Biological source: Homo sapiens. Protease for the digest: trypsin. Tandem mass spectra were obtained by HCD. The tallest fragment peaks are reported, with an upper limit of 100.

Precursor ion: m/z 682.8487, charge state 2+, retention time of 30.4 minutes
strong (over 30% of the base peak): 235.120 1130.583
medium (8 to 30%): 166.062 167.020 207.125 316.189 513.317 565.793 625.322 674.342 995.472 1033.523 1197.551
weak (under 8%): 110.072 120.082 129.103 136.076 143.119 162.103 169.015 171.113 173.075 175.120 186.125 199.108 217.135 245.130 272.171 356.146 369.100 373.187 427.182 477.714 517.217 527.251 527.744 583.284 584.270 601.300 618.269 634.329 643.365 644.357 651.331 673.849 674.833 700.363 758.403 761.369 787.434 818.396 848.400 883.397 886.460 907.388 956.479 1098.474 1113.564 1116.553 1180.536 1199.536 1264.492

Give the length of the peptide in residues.
It has 12 residues.

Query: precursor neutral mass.
Using (m/z − 1.00728) × 2, the mass is 1363.683 Da.

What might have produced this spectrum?
* PHPFQNMPGAIR: 99%

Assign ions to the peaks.
y10 1130.58, b2 235.12, y10(2+) 565.79, a2 207.13, y9 1033.52, y5 513.32, parent-17(2+) 674.34, Imm-H 110.07, y11(2+) 634.33, y8 886.46, y7 758.40, y1 175.12, int(PF-28) 217.14, y6 644.36, Imm-F 120.08, int(PF) 245.13, y10-17 1113.56, int(PFQ) 373.19, parent-18(2+) 673.85, int(PFQNM) 618.27